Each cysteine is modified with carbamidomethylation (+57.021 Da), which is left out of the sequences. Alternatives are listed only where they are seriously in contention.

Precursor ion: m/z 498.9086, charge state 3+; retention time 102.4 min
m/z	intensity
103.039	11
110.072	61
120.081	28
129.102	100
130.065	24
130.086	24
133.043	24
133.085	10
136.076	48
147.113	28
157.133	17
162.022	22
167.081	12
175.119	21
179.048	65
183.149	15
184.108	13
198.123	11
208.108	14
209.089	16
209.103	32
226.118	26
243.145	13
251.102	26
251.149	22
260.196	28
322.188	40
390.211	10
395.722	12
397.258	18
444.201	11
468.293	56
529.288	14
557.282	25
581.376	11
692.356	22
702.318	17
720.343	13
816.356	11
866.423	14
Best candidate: NKFGS[Phospho]ADNIAHLK, probability 99%
Modified residues: phosphorylation on S5; Elemental formula: C62H100N19O22P; Bond coverage: 7 of 12; Observed mass: 1493.704 Da
Fragment annotation: y1 at 147.113, y2 at 260.196, y3 at 397.258, y4 at 468.293, y5 at 581.376, b2 at 243.145, b3 at 390.211, y1-H2O at 129.102, y1-NH3 at 130.086, b2-NH3 at 226.118, b7-H3PO4 at 702.318, b8-H3PO4 at 816.356, int(IAH) at 322.188, imm H at 110.072, imm F at 120.081

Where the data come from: Organism: Homo sapiens. Sample details: health: multiple myeloma; strain: AMO-1; extract: phosphopeptide enrichment (Fe3+-IMAC). The sample was digested using trypsin. MS/MS on Q Exactive Plus, fragmentation by HCD.